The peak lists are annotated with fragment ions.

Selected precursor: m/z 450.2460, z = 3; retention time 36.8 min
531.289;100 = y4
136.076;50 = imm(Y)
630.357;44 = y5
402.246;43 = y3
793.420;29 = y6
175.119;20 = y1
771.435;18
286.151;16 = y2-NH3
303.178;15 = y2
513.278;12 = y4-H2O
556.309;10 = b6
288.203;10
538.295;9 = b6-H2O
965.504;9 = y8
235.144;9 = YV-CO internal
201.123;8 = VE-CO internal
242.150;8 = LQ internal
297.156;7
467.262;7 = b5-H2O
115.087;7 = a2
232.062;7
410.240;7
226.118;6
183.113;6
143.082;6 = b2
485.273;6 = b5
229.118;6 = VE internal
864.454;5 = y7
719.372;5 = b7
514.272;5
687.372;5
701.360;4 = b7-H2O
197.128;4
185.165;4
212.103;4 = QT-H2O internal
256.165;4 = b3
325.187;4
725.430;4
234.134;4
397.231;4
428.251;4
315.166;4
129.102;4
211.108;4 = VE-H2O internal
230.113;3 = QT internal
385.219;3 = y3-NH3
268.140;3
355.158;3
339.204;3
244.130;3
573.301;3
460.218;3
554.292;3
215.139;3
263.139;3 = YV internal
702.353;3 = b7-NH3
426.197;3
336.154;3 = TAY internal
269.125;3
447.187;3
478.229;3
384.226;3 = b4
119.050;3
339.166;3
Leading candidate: AALQTAYVEVQR, high
Mods: none; Monoisotopic mass: 1347.7147 Da; Bond coverage: 10 of 11; Organism: Homo sapiens; Order not fixed by the main ion series: none

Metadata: Sample origin: Homo sapiens. Proteolysis was carried out with trypsin. Tandem mass spectra were obtained by HCD.